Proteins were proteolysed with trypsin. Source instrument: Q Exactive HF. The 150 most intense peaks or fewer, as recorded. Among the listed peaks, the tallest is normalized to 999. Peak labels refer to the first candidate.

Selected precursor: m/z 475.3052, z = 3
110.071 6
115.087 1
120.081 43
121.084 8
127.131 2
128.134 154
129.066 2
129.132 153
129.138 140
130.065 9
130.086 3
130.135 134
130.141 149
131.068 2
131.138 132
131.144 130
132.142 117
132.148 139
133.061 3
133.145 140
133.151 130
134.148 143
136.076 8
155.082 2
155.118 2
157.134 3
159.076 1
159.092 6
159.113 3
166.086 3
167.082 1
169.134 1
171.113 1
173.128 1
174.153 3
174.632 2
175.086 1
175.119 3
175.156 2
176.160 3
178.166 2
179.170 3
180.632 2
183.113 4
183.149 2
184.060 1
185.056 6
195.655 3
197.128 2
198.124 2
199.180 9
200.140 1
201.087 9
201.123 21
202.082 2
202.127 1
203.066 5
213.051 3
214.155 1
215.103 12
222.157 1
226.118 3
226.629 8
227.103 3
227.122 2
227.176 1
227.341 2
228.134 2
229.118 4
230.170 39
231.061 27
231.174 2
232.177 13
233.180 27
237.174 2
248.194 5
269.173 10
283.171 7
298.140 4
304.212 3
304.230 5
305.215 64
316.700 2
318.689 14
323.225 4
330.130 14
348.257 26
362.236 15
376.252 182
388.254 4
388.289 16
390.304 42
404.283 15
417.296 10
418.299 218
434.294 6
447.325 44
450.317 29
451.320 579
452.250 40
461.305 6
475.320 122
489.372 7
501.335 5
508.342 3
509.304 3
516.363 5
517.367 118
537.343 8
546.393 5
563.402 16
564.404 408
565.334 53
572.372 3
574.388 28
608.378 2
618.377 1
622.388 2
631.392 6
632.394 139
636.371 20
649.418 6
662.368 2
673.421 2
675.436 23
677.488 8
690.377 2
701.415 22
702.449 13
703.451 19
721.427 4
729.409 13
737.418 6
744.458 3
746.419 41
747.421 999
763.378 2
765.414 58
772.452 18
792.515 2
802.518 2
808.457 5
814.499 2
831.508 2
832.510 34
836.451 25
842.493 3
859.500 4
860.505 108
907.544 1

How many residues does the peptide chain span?
Length: 7 residues.

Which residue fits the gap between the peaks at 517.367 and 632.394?
They sit 115.027 apart, and that matches aspartate (D) (residue mass 115.027).

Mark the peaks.
tag reporter at 127.131 | tag reporter at 128.134 | tag reporter at 129.132 | tag reporter at 129.138 | tag reporter at 130.135 | tag reporter at 130.141 | tag reporter at 131.138 | tag reporter at 131.144 | tag reporter at 132.142 | tag reporter at 132.148 | tag reporter at 133.145 | tag reporter at 133.151 | tag reporter at 134.148 | int(IL-CO) at 199.180 | int(DI-CO) at 201.123 | int(DI-CO) 13C at 202.127 | int(DD-CO) at 203.066 | int(VD) at 215.103 | int(IL) at 227.176 | int(DI) at 229.118 | int(DD) at 231.061 | intact tag at 305.215 | int(VDD) at 330.130 | a1 at 390.304 | b1 at 418.299 | y1-NH3 at 434.294 | y1 at 451.320 | a2 at 489.372 | b2 at 517.367 | y2-H2O at 546.393 | y2 at 564.404 | b3 at 632.394 | y3 at 677.488 | b4-H2O at 729.409 | b4 at 747.421 | y4 at 792.515 | a5 at 832.510 | b5-H2O at 842.493 | b5 at 860.505 | y5 at 907.544

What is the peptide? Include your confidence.
[+304.2071]-LVDDILK[+304.2071]
Match confidence: confident

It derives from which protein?
Ras-related protein Rab-12 (Rab12, P35284), residues 199 to 205 (other genes whose proteins hold it: 1).

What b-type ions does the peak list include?
b1, b2, b3, b4 and b5.

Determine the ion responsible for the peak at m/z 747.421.
m/z 747.421 represents b4, namely the first 4 residues (LVDD), charge 1+.